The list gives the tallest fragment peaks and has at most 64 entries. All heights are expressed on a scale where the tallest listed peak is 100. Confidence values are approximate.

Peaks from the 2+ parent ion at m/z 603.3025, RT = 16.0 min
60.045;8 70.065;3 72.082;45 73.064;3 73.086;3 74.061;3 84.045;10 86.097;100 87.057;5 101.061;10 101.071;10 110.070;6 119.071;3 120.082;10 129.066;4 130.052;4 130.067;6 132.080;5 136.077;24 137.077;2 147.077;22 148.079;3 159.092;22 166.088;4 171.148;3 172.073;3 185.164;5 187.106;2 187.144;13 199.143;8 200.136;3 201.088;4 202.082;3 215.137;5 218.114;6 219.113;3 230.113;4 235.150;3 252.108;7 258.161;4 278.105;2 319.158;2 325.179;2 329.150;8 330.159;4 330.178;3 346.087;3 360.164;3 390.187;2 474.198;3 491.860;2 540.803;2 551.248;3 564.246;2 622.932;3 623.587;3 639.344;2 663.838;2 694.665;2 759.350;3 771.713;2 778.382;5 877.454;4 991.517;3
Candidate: HNPTNTIVYF
Match confidence: tentative, 40%
Runners-up: another sequence or form (tentative, 60%)
Marked peaks:
mz,ion
70.065,immonium P
72.082,immonium V
73.086,immonium V M+1
74.061,immonium T
86.097,immonium L/I
110.070,immonium H
120.082,immonium F
136.077,immonium Y
166.088,y1
187.144,int TI-CO
215.137,int TI
252.108,b2
329.150,y2
564.246,b5
778.382,b7
877.454,b8

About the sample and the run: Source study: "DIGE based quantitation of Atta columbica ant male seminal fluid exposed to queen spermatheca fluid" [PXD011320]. Proteolytic enzyme: trypsin. Note that the instrument was 6550 iFunnel Q-TOF LC/MS.